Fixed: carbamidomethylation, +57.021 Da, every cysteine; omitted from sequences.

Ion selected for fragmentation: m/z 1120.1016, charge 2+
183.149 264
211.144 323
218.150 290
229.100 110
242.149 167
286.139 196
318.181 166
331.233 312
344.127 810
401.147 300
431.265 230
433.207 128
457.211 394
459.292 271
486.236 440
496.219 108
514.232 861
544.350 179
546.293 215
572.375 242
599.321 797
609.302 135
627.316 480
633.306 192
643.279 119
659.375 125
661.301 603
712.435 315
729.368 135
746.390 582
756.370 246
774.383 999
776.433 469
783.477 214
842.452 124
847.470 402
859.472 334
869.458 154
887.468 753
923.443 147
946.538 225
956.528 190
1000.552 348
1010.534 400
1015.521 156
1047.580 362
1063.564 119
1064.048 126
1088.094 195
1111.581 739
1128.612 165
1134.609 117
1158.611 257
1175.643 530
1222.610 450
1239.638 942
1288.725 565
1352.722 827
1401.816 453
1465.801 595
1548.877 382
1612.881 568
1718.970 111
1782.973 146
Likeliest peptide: LPMDGLFLIQTYAGM[Oxidation]LQLAK
Reliability: very high, 99%
Could also be: -
Modified residues: oxidation on M15; Calculated monoisotopic mass: 2238.1792 Da; Intensity explained: 89%; Organism: Homo sapiens; Order not shown by the fragments: L1-P2, M3-D4, G14-M15, A19-K20
Annotated peaks:
774.383: b7
1239.638: y11
514.232: b5
1352.722: y12
344.127: internal PMD
599.321: a6
887.468: b8
1111.581: y10
661.301: internal PMDGLF
1465.801: y13
746.390: a7
1612.881: y14
1288.725: y12-CH4SO
1175.643: y11-CH4SO
627.316: b6
776.433: y7
1401.816: y13-CH4SO
1222.610: y11-NH3
486.236: a5
847.470: y8
1010.534: y9
457.211: b4
1548.877: y14-CH4SO
1047.580: y10-CH4SO
1000.552: b9
859.472: a8
211.144: b2
712.435: y7-CH4SO
331.233: y3
401.147: internal PMDG
218.150: y2
459.292: y4
183.149: a2
756.370: b7-H2O
572.375: y5
431.265: internal GLFL
946.538: y9-CH4SO
286.139: internal DGL
1088.094: parent-CH4SO++
242.149: internal IQ
318.181: internal GLF
1128.612: b10
869.458: b8-H2O
1782.973: y16
609.302: b6-H2O
433.207: internal DGLF
1718.970: y16-CH4SO
229.100: internal PM
496.219: b5-H2O

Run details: The sample originates from Homo sapiens. Recorded for this sample: material: colon mucosal biopsy (sigmoid colon); clinical group: healthy; treatment: snap frozen; time: 0 min before stabilization; method: label-free nanoLC-MS/MS, Q Exactive Plus, positive HCD. The proteins underwent trypsin digestion. Fragmentation technique: HCD.